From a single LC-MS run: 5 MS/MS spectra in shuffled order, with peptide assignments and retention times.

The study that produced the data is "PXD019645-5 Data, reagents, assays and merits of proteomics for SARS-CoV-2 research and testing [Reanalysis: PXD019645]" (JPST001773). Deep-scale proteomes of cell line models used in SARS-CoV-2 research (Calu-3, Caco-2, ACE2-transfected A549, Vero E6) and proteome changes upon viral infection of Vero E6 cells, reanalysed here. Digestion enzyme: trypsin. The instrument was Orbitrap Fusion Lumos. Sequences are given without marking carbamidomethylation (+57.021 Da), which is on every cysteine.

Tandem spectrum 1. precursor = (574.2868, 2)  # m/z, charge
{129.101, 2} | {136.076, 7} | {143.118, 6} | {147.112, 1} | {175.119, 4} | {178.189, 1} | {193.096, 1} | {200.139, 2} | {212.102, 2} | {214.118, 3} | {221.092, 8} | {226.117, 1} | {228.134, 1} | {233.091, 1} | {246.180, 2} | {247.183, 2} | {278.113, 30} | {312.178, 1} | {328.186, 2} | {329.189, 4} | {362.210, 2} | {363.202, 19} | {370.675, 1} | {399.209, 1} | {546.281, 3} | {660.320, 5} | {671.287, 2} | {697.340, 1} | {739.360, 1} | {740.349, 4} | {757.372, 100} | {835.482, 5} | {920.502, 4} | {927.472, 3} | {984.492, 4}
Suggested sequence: YGGIPNFSHR
ID confidence: 99%
Alternative assignments: n/a
Ions assigned: Imm-Y 136.076, y1 175.119, a2 193.096, PN internal 212.102, b2 221.092, GGI internal 228.134, b3 278.113, y2 312.178, y6-NH3 2+ 370.675, y3 399.209, y4 546.281, y5 660.320, y6-H2O 739.360, y6-NH3 740.349, y6 757.372, y8 927.472, y9 984.492
Eluted at 7.0 min

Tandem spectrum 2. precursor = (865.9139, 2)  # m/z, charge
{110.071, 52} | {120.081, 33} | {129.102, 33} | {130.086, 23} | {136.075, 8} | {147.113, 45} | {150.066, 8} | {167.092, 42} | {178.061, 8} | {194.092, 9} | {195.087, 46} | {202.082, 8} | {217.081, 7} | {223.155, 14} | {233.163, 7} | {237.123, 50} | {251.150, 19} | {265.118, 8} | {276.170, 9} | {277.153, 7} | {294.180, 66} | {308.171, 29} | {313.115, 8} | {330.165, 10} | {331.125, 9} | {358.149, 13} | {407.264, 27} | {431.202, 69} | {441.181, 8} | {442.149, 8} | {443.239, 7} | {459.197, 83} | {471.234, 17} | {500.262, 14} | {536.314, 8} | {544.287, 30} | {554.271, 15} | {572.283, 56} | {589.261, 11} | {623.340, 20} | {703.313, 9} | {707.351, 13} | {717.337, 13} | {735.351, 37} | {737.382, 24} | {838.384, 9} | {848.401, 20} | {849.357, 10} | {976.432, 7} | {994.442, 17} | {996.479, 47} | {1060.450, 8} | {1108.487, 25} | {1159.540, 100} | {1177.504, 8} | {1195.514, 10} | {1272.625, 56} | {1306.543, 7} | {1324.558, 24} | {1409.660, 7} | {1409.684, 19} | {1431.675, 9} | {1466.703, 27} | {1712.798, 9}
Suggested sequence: TYGHLYMQNSELFK
ID confidence: 99%
Alternative assignments: n/a
Ions assigned: Imm-H 110.071, Imm-F 120.081, y1-H2O 129.102, y1-NH3 130.086, Imm-Y 136.075, y1 147.113, GH-CO internal 167.092, GH internal 195.087, NS internal 202.082, SE internal 217.081, HL-CO internal 223.155, a2 237.123, HL internal 251.150, b2 265.118, y2-H2O 276.170, y2-NH3 277.153, y2 294.180, GHL internal 308.171, NSE-H2O internal 313.115, SEL internal 330.165, NSE internal 331.125, YGH internal 358.149, y3 407.264, a4 431.202, b4 459.197, YGHL internal 471.234, a5 544.287, b5-H2O 554.271, b5 572.283, b10-H2O 2+ 589.261, y5 623.340, a6 707.351, b6-H2O 717.337, b6 735.351, y6 737.382, b8-H2O 976.432, b8 994.442, y8 996.479, b9 1108.487, y9 1159.540, b10-H2O 1177.504, b10 1195.514, y10 1272.625, b11-H2O 1306.543, b11 1324.558, y11 1409.684, y12 1466.703
Eluted at 9.5 min

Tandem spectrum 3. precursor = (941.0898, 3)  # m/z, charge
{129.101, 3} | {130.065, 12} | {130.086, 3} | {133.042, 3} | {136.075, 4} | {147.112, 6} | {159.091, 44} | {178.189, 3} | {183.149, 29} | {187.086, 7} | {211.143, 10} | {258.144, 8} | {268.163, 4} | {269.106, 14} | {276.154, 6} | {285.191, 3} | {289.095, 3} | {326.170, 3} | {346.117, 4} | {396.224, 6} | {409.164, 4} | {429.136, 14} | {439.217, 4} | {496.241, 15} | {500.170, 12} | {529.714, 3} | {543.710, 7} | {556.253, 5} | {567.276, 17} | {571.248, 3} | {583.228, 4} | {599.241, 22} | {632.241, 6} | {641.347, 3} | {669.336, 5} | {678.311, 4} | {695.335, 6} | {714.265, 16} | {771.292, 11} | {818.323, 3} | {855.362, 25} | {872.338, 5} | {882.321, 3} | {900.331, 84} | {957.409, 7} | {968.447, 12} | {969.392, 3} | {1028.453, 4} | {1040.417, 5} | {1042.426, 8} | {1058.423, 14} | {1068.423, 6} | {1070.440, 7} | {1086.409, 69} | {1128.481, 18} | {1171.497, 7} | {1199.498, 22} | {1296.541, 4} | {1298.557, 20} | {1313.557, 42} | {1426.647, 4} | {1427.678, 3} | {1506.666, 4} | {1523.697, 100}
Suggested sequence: MHCAVDGEWLVPIGQCLCQAGYEK
ID confidence: 99%
Alternative assignments: n/a
Ions assigned: y1-H2O 129.101, y1-NH3 130.086, Imm-C(cam) 133.042, Imm-Y 136.075, y1 147.112, Imm-W 159.091, PI-CO internal 183.149, PI internal 211.143, y2-H2O 258.144, PIG internal 268.163, b2 269.106, y2 276.154, QC internal 289.095, GQC internal 346.117, PIGQ internal 396.224, b3 429.136, y3 439.217, y4 496.241, b4 500.170, b9 2+ 543.710, PIGQC internal 556.253, y5 567.276, a5 571.248, b5 599.241, PIGQCL internal 669.336, y6-NH3 678.311, y6 695.335, b6 714.265, b7 771.292, y7 855.362, a8 872.338, b8-H2O 882.321, b8 900.331, y8 968.447, b9 1086.409, y9 1128.481, a10 1171.497, b10 1199.498, y11-NH3 1296.541, b11 1298.557, y11 1313.557, y12 1426.647, y13-NH3 1506.666, y13 1523.697
Eluted at 13.6 min

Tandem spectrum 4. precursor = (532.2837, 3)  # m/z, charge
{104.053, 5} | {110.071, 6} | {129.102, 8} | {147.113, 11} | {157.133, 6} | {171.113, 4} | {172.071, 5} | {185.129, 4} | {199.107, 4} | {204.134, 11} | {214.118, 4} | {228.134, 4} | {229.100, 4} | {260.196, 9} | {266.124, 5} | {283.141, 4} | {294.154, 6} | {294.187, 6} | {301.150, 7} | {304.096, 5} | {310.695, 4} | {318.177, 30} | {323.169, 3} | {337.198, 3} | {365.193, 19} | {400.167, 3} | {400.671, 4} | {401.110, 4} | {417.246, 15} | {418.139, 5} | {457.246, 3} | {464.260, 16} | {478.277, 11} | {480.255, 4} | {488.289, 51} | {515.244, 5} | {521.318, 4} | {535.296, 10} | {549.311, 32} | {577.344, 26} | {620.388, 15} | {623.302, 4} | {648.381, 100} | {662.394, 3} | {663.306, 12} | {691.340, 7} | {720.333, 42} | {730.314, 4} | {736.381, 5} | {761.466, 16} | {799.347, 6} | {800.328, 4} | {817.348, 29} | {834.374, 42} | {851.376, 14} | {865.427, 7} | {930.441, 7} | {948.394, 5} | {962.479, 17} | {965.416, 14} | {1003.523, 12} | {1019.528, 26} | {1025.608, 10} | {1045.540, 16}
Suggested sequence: VGHAVLAINGMDVNGK
ID confidence: 99%
Alternative assignments: n/a
Ions assigned: Imm-M 104.053, Imm-H 110.071, a2 129.102, y1 147.113, LA-CO internal 157.133, AV internal 171.113, NG internal 172.071, LA internal 185.129, y2 204.134, VN internal 214.118, IN internal 228.134, GHA internal 266.124, b3 294.154, y3-NH3 301.150, GMD internal 304.096, y3 318.177, a4 337.198, b4 365.193, y4 417.246, NGMD internal 418.139, b5 464.260, y14 3+ 480.255, y5-NH3 515.244, b6 577.344, a7 620.388, b7 648.381, y6 663.306, y7 720.333, b8 761.466, y8-NH3 817.348, y8 834.374, y9-NH3 930.441
Eluted at 8.7 min

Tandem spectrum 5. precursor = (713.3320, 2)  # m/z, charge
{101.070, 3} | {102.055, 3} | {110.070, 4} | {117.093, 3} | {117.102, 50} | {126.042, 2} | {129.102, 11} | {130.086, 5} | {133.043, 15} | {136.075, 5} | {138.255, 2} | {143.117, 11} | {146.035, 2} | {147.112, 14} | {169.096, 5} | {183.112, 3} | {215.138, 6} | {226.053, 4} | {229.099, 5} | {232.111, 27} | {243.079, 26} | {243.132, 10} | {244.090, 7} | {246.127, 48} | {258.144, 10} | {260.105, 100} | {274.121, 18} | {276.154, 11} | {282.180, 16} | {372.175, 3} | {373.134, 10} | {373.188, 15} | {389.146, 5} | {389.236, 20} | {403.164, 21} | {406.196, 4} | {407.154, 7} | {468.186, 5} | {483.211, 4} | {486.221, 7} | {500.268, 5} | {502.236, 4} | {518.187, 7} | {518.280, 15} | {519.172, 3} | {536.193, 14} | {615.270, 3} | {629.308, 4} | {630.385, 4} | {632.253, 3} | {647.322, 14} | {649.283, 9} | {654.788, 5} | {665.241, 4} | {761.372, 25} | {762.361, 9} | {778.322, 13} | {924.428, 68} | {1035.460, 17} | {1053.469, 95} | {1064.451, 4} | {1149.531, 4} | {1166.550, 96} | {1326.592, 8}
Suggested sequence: VCLEYNEELEK
ID confidence: 99%
Alternative assignments: n/a
Ions assigned: Imm-E 102.055, y1-H2O 129.102, y1-NH3 130.086, Imm-C(cam) 133.043, Imm-Y 136.075, y1 147.112, LE-CO internal 215.138, a2 232.111, LE internal 243.132, NE internal 244.090, CL-CO internal 246.127, y2-H2O 258.144, b2 260.105, CL internal 274.121, y2 276.154, EEL internal 372.175, NEE internal 373.134, b3 373.188, EYN-H2O internal 389.146, y3 389.236, CLE internal 403.164, LEY internal 406.196, EYN internal 407.154, NEEL internal 486.221, y4-H2O 500.268, b4 502.236, y4 518.280, y5-H2O 629.308, y5 647.322, y10-H2O 2+ 654.788, y6 761.372, y7 924.428, y8-H2O 1035.460, y8 1053.469, y9-NH3 1149.531, y9 1166.550, y10 1326.592
Eluted at 8.8 min